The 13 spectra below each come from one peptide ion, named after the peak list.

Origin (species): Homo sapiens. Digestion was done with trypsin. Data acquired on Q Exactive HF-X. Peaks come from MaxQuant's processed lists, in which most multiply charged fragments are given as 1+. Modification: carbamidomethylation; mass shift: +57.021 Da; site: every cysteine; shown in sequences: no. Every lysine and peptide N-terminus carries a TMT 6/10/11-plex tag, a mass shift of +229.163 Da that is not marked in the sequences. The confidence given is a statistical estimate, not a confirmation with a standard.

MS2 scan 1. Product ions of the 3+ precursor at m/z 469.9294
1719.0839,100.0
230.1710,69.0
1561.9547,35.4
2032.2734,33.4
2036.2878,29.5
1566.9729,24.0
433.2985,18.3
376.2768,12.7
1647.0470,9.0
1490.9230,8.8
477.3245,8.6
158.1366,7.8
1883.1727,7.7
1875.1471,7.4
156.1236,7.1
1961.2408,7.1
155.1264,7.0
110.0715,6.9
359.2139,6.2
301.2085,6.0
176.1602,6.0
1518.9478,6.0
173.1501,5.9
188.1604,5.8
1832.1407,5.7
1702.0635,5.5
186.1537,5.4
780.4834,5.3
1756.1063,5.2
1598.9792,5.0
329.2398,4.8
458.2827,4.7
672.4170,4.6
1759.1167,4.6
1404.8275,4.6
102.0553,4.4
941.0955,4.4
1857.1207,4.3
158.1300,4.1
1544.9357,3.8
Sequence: VEQDTETK
Match confidence: probable, 90%
Ions assigned: {"230.17": "cleaved tag", "376.28": "y1", "477.32": "y2", "329.24": "b1", "458.28": "b2", "102.06": "imm E"}

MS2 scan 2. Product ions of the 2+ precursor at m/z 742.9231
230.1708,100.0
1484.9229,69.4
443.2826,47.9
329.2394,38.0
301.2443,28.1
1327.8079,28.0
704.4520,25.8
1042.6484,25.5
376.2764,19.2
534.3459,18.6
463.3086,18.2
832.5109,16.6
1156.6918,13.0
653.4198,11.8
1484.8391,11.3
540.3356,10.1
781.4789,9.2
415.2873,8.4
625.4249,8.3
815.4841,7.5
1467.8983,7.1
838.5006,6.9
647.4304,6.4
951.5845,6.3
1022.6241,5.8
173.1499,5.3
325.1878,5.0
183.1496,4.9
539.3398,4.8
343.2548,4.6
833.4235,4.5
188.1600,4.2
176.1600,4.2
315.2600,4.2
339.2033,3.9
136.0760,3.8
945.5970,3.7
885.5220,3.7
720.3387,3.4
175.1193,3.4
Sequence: ICCGIIYK
Match confidence: probable, 90%
Ions assigned: {"230.17": "cleaved tag", "376.28": "y1", "1484.84": "precursor", "539.34": "y2", "343.25": "b1", "833.42": "b5", "315.26": "a1", "136.08": "imm Y", "720.34": "b4"}

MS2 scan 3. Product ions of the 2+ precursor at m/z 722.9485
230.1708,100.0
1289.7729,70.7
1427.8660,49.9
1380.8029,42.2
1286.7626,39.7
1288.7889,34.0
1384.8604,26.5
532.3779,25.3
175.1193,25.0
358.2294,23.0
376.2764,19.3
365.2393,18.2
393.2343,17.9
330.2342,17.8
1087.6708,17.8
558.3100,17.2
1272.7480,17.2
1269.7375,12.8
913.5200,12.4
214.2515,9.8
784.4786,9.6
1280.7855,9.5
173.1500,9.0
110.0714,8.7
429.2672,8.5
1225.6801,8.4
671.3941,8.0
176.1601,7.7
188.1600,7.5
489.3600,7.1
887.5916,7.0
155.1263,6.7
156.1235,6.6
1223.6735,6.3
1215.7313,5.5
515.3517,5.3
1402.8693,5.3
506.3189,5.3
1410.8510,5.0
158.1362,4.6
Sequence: QAELLEKR
Match confidence: confident, 99%
Ions assigned: {"230.17": "cleaved tag", "532.38": "y2", "175.12": "y1", "358.23": "b1", "330.23": "a1", "1087.67": "y7", "558.31": "b3", "913.52": "b6", "784.48": "b5", "429.27": "b2", "671.39": "b4", "887.59": "y5", "515.35": "y2-NH3"}

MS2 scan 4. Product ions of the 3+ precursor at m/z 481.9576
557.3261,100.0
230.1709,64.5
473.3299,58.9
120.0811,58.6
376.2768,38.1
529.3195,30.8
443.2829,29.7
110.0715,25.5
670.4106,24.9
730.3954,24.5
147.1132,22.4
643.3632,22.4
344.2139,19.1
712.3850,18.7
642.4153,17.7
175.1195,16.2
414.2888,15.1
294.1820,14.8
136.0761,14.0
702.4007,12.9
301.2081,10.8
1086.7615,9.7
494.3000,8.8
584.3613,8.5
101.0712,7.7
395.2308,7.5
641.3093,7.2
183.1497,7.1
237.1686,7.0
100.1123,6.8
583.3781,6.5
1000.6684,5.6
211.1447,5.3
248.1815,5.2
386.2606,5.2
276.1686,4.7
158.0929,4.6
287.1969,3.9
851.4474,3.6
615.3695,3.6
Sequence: ALDNSLQPK
Match confidence: confident, 99%
Ions assigned: {"230.17": "cleaved tag", "473.33": "y2", "376.28": "y1", "529.32": "b3", "730.40": "b5", "643.36": "b4", "712.39": "b5-H2O", "414.29": "b2", "702.40": "a5", "301.21": "b1", "584.36": "y3-NH3", "101.07": "imm Q", "237.17": "y2 2+", "583.38": "y3-H2O", "615.37": "a4"}

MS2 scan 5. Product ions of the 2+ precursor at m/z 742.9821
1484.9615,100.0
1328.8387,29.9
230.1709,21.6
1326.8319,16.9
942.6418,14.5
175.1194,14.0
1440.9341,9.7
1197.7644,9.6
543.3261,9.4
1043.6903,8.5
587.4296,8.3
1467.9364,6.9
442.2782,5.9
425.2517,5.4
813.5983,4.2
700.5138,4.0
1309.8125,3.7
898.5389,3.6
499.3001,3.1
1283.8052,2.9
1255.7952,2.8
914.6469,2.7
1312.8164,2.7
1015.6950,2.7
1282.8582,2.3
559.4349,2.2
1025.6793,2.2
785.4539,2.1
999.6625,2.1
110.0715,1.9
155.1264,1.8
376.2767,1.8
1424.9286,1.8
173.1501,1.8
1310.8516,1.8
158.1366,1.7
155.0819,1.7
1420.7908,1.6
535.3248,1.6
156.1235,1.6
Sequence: KIIETPGIR
Match confidence: confident, 99%
Ions assigned: {"1484.96": "precursor", "230.17": "cleaved tag", "942.64": "b4", "175.12": "y1", "1197.76": "b7", "543.33": "y5", "1043.69": "b5", "587.43": "b1", "442.28": "y4", "425.25": "y4-NH3", "813.60": "b3", "700.51": "b2", "898.54": "y8", "914.65": "a4", "1015.70": "a5", "1282.86": "a8", "559.43": "a1", "1025.68": "b5-H2O", "785.45": "y7", "1310.85": "b8"}

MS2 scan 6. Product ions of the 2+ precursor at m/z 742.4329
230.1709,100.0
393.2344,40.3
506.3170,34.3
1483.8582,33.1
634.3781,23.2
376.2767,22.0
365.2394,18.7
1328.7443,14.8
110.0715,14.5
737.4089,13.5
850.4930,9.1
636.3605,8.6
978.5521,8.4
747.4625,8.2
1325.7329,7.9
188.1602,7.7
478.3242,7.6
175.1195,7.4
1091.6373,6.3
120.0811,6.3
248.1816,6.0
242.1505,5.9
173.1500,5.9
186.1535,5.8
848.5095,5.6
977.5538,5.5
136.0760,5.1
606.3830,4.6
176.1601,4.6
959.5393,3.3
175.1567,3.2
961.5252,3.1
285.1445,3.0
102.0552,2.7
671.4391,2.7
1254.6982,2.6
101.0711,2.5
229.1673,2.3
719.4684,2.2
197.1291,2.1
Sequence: YIQLTEMK
Match confidence: confident, 99%
Ions assigned: {"230.17": "cleaved tag", "393.23": "b1", "506.32": "b2", "1483.86": "precursor", "634.38": "b3", "376.28": "y1", "365.24": "a1", "737.41": "y4", "850.49": "y5", "636.36": "y3", "978.55": "y6", "747.46": "b4", "478.32": "a2", "1091.64": "y7", "242.15": "IQ internal", "848.51": "b5", "977.55": "b6", "136.08": "imm Y", "606.38": "a3", "959.54": "b6-H2O", "961.53": "y6-NH3", "102.06": "imm E", "101.07": "imm Q", "719.47": "a4"}

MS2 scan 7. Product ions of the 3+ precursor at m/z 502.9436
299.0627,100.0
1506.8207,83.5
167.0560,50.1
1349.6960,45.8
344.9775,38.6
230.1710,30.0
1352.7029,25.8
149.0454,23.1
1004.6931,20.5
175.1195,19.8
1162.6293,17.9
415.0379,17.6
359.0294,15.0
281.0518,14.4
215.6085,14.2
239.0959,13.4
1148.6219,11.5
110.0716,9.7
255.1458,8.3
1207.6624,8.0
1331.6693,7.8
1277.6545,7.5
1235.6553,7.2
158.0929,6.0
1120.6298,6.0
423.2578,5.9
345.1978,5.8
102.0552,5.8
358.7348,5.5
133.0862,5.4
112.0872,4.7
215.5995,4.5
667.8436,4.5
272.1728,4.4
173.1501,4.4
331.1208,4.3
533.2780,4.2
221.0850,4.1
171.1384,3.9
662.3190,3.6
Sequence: DSTEEKSPR
Match confidence: probable, 90%
Ions assigned: {"1506.82": "precursor", "230.17": "cleaved tag", "175.12": "y1", "1162.63": "y8", "1148.62": "b6", "255.15": "y2-NH3", "1207.66": "a7", "1235.66": "b7", "158.09": "y1-NH3", "1120.63": "a6", "423.26": "y5 2+", "345.20": "b1", "102.06": "imm E", "358.73": "y4 2+", "112.09": "imm R-NH3", "272.17": "y2", "533.28": "b3", "662.32": "b4"}

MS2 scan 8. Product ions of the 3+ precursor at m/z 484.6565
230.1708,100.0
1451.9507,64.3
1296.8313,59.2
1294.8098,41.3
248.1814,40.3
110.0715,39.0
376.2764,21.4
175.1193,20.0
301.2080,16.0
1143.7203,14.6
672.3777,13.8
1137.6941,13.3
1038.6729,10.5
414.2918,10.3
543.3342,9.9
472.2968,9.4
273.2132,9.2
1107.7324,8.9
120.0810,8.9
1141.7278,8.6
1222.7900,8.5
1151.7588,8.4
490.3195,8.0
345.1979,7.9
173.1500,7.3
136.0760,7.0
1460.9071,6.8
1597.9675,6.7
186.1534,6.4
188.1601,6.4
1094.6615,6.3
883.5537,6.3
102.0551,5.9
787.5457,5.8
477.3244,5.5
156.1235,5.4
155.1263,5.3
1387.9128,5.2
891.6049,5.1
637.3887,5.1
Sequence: AIFGKTK
Match confidence: probable, 90%
Ions assigned: {"230.17": "cleaved tag", "1451.95": "precursor", "376.28": "y1", "301.21": "b1", "1038.67": "y5", "414.29": "b2", "273.21": "a1", "120.08": "imm F", "1151.76": "y6", "477.32": "y2", "891.60": "y4"}

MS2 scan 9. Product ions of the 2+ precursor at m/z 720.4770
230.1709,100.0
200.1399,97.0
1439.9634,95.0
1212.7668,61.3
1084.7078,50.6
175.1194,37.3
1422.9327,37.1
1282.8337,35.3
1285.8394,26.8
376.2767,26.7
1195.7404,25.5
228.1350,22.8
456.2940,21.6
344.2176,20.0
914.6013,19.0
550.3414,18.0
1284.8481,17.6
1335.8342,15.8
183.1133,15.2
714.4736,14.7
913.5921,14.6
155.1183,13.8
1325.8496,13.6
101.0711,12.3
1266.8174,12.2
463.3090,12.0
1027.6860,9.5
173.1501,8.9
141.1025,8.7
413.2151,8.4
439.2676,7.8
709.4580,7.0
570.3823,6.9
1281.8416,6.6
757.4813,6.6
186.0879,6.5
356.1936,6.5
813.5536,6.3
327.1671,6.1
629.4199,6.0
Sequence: NIIRPQLK
Match confidence: probable, 90%
Ions assigned: {"230.17": "cleaved tag", "376.28": "y1", "344.22": "b1", "714.47": "y4", "101.07": "imm Q", "709.46": "b4-NH3", "570.38": "b3"}

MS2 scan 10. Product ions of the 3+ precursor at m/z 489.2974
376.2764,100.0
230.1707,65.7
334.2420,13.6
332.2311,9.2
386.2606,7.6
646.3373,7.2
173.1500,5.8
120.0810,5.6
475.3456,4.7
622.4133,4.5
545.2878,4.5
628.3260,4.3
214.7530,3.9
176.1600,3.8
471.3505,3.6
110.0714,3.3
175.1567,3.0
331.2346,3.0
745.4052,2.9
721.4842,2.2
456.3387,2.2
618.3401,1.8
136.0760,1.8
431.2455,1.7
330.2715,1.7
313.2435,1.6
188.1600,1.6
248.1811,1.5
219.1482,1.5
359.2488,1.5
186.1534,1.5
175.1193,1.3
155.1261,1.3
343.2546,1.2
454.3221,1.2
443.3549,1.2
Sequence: NSNTVVFVK
Match confidence: confident, 99%
Ions assigned: {"376.28": "y1", "230.17": "cleaved tag", "646.34": "b4", "120.08": "imm F", "475.35": "y2", "622.41": "y3", "545.29": "b3", "628.33": "b4-H2O", "745.41": "b5", "721.48": "y4", "618.34": "a4", "431.25": "b2", "359.25": "y1-NH3"}

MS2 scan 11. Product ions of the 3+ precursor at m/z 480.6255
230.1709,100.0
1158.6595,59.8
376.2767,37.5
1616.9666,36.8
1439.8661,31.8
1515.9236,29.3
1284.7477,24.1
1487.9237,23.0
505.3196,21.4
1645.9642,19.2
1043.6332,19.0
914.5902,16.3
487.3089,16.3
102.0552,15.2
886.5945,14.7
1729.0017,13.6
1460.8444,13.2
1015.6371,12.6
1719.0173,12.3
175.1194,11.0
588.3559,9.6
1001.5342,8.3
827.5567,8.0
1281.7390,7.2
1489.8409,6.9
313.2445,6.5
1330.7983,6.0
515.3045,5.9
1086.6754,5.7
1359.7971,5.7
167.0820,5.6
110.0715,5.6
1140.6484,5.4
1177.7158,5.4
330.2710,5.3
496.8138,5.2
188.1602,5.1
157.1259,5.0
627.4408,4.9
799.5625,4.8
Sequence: YIEKVSSR
Match confidence: probable, 90%
Ions assigned: {"230.17": "cleaved tag", "1439.87": "precursor", "102.06": "imm E", "175.12": "y1", "496.81": "b4 2+"}

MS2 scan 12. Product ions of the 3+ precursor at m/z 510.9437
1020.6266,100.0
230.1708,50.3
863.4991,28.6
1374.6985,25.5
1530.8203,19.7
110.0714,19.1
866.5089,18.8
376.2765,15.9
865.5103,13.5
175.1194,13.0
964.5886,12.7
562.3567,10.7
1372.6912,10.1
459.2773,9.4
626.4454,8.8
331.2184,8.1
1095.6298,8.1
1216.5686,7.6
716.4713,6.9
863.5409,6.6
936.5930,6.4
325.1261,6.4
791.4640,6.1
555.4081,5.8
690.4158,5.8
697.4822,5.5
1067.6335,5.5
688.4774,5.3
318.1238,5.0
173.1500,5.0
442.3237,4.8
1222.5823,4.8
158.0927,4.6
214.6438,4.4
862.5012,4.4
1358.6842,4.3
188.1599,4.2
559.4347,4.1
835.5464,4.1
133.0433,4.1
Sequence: KEFTMTCR
Match confidence: probable, 90%
Ions assigned: {"230.17": "cleaved tag", "1530.82": "precursor", "175.12": "y1", "964.59": "b4", "1095.63": "b5", "716.47": "b2", "863.54": "b3", "936.59": "a4", "1067.63": "a5", "688.48": "a2", "318.12": "y2-NH3", "158.09": "y1-NH3", "559.43": "a1", "835.55": "a3", "133.04": "imm C(cam)"}

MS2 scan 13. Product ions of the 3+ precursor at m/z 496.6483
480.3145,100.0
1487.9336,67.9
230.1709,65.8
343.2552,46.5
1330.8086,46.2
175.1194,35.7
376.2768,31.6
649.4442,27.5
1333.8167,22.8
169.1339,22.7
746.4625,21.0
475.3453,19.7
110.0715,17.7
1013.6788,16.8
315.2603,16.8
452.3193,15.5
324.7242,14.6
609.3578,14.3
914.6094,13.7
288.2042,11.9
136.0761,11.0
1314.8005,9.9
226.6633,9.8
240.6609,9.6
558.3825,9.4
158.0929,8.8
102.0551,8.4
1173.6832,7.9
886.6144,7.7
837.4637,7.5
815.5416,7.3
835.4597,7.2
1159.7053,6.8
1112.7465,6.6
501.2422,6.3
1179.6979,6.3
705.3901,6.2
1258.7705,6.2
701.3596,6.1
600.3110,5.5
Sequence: VEKVVVSNR
Match confidence: probable, 90%
Ions assigned: {"1487.93": "precursor", "230.17": "cleaved tag", "175.12": "y1", "1013.68": "b5", "914.61": "b4", "158.09": "y1-NH3", "102.06": "imm E", "886.61": "a4", "815.54": "b3", "1159.71": "y8", "1112.75": "b6"}